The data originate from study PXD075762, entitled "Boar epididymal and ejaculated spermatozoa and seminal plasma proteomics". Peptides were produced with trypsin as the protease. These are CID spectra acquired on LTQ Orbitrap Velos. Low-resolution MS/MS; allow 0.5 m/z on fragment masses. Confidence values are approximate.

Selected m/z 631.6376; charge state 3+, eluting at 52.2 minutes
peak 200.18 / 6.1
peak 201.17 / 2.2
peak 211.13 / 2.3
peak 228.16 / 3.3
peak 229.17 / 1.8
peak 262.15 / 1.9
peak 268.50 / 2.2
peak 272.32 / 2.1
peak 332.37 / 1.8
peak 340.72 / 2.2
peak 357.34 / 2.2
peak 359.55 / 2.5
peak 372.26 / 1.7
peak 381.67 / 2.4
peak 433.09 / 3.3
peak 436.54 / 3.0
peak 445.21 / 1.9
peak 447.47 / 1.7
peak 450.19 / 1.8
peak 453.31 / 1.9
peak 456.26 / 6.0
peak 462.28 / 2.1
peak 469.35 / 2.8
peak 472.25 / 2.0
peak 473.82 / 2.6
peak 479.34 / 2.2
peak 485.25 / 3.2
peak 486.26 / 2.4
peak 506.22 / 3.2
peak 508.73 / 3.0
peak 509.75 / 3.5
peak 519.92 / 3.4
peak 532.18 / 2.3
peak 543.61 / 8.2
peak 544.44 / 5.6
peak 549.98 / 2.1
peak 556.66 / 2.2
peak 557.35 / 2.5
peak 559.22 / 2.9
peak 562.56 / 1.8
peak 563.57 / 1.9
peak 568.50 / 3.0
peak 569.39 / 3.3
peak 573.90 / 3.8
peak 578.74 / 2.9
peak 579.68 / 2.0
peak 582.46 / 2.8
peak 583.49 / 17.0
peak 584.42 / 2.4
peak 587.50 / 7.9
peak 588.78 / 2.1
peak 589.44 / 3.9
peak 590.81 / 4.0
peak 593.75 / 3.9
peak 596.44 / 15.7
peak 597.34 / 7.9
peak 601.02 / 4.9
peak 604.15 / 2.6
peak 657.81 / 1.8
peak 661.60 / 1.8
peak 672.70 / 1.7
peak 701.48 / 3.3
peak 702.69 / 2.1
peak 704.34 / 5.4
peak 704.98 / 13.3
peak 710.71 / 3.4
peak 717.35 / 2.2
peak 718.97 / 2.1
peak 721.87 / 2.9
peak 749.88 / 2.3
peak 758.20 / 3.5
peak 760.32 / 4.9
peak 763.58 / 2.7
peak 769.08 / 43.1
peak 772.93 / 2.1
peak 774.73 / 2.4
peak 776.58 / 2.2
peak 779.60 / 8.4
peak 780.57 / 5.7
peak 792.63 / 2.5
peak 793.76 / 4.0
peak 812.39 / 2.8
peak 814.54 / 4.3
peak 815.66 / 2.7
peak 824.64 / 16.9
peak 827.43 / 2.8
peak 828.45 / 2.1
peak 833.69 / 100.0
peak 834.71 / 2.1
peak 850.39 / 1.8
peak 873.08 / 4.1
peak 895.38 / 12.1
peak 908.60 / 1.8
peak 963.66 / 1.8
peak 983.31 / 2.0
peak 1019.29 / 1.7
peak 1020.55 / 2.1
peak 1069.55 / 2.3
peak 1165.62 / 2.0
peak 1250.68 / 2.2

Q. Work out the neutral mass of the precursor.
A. 1891.891 Da, the result of (m/z minus 1.00728) times 3.

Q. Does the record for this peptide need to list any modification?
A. No, there is none to report.

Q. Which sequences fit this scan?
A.
#1 NLEEEIQNYREEAQK [99%]

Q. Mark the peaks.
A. 604.15: y5 | 462.28: y7^2 | 1165.62: y9 | 583.49: y9^2 | 769.08: y12^2 | 833.69: y13^2 | 228.16: b2 | 824.64: y13-18^2 | 200.18: a2

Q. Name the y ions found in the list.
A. y5, y7, y9, y12 and y13.